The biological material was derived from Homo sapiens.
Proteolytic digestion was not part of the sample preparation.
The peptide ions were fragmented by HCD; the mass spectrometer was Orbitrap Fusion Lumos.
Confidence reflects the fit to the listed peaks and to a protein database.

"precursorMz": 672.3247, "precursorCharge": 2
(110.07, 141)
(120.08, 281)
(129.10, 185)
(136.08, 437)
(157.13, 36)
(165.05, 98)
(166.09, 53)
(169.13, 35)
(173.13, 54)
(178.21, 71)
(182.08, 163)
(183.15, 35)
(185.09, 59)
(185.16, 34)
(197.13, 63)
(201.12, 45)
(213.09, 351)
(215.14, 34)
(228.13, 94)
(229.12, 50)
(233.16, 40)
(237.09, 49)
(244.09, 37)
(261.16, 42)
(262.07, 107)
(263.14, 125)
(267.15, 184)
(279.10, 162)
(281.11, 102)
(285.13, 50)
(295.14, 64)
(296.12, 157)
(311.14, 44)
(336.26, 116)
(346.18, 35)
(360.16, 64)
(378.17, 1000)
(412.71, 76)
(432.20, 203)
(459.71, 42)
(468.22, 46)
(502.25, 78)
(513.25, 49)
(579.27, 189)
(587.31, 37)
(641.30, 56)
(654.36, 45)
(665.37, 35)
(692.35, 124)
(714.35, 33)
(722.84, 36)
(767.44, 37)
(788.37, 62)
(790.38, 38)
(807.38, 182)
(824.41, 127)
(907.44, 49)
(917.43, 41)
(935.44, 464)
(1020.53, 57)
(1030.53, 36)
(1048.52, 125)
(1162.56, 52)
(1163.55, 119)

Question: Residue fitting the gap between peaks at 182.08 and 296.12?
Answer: The spacing comes out at 114.04. That corresponds to asparagine (N), residue mass 114.04.

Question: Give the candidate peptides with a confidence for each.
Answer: FFHFLDQLNY
How sure: 99%

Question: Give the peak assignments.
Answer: b7+ 935.44; imm. Y 136.08; imm. F 120.08; b3+ 432.20; b4+ 579.27; a2+ 267.15; b6+ 807.38; y1+ 182.08; y2-NH3+ 279.10; y2+ 296.12; imm. H 110.07; b8+ 1048.52; b5+ 692.35; LN internal 228.13; b2+ 295.14; a8+ 1020.53; b9+ 1162.56; FH internal 285.13; LD internal 229.12; a7+ 907.44; HFLD internal 513.25; b7++ 468.22; LD-CO internal 201.12; FL internal 261.16; b7-NH3++ 459.71; b7-H2O+ 917.43; FL-CO internal 233.16; DQ internal 244.09